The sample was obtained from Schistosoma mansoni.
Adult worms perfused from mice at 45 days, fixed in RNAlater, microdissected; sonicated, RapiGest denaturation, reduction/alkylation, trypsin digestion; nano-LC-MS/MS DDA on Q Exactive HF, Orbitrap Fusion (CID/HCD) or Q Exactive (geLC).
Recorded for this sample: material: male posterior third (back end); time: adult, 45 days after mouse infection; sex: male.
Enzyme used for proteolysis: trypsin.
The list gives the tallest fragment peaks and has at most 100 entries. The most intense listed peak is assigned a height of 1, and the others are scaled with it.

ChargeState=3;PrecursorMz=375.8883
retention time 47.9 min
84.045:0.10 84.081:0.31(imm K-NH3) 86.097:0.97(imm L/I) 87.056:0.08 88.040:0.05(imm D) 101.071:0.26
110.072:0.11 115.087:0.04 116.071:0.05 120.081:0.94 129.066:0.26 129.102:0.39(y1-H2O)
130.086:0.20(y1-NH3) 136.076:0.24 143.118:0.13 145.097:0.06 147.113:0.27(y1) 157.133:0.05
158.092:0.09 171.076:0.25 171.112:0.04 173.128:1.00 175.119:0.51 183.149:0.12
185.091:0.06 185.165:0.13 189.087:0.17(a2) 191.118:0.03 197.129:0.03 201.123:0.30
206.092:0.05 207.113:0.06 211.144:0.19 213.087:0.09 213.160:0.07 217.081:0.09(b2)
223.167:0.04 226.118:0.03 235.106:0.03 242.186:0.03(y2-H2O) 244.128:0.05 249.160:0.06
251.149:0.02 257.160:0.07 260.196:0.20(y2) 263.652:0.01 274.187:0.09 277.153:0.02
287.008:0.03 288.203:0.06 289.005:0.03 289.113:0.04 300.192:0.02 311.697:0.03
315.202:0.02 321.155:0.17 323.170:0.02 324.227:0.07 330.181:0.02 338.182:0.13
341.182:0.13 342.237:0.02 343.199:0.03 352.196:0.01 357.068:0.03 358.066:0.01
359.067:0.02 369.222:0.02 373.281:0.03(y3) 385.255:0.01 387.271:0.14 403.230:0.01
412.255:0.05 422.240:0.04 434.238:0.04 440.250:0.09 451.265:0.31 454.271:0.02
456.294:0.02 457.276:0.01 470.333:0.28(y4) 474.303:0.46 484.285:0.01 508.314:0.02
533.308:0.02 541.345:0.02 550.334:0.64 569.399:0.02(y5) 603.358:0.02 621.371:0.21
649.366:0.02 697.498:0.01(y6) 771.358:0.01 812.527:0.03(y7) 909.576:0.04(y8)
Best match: TDPDKVPLLK - 99%
Mods: none
Chemical formula: C51H88N12O16
Theoretical neutral mass: 1124.6441 Da
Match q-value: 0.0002
Observed mass: 1124.643 Da
Residues whose order the peaks leave open: T1-D2